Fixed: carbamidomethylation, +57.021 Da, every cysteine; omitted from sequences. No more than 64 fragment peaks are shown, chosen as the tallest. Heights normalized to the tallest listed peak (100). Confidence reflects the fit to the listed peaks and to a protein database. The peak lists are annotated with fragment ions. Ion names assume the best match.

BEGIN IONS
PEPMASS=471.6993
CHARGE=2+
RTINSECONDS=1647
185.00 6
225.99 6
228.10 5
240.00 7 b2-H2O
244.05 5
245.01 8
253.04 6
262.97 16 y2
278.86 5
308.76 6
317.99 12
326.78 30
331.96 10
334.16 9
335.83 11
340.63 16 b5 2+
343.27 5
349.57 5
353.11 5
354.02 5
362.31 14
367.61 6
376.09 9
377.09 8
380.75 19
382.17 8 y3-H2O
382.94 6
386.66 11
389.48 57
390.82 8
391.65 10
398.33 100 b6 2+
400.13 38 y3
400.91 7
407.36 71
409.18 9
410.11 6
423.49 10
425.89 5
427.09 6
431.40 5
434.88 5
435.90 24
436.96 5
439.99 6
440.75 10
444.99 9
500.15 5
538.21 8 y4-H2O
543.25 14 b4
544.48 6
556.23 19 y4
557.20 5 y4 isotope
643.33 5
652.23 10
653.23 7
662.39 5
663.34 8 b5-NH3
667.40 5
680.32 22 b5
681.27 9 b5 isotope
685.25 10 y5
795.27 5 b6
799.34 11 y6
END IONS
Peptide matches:
- [Acetyl]-TNERHDE: 99%
Modified residues: acetylation on the N-terminus | Molecular formula: C36H55N13O17 | Monoisotopic mass: 941.3839 Da | Backbone bonds with an ion: 6 of 6 | Protein match: Meiotically up-regulated gene 35 protein (mug35, O94435) | Species: Schizosaccharomyces pombe | Measured neutral mass: 941.384 Da | Stretches of unproven order: none

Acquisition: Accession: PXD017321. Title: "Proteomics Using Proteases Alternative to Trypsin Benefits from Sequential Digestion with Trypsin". Sample source (organism): Schizosaccharomyces pombe OY26. Fragment spectra were generated by CID and measured on LTQ Orbitrap Elite. The fragment scans are low resolution (about ±0.5 m/z).